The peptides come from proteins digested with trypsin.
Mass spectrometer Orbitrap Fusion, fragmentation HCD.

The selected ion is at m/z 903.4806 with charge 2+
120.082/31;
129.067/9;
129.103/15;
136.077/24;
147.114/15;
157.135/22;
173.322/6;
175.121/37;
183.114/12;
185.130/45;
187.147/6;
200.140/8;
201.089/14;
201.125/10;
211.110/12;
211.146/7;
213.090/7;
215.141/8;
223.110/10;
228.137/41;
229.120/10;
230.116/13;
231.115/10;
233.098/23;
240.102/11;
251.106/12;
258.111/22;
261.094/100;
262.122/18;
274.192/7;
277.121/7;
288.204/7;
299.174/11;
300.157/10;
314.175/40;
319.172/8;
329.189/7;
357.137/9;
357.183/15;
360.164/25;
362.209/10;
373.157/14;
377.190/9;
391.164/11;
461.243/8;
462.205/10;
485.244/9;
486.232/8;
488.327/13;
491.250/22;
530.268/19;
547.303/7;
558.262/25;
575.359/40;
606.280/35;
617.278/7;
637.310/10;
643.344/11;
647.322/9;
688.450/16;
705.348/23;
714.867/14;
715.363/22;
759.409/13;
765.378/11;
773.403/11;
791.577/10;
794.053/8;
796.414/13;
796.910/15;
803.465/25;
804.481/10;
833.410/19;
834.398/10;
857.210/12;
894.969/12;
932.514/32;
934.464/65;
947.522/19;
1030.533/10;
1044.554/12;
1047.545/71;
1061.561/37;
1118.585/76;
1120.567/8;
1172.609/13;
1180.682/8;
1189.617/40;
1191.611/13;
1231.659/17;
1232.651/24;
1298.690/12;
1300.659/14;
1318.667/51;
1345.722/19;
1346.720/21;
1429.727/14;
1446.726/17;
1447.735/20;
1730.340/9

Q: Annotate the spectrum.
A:
120.082	imm(F)
129.103	y_1-H2O
147.114	y_1
157.135	a_2
185.130	b_2
299.174	int(NLA)
314.175	b_3
362.209	y_3
373.157	int(EFN-H2O)
391.164	int(EFN)
461.243	b_4
462.205	int(AEFN)
491.250	y_4
558.262	b_5-NH3
606.280	y_5
705.348	y_6
759.409	b_7
833.410	y_7
894.969	prec-NH3^2+
934.464	y_8
1030.533	y_9-NH3
1047.545	y_9
1118.585	y_10
1231.659	y_11
1298.690	b_12-NH3
1345.722	y_12
1346.720	y_12 isotope

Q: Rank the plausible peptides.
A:
- IAEFNLALTQVDENTK | 99%
Likely also present: MEVQEQEEDISSLIR, charge 2, m/z 903.44; its peaks: y_1 175.121, b_2 261.094, y_2 288.204, b_3 360.164, y_4 488.327, y_5 575.359, y_8 932.514, y_9 1061.561, y_10 1189.617, y_11 1318.667, y_12 1446.726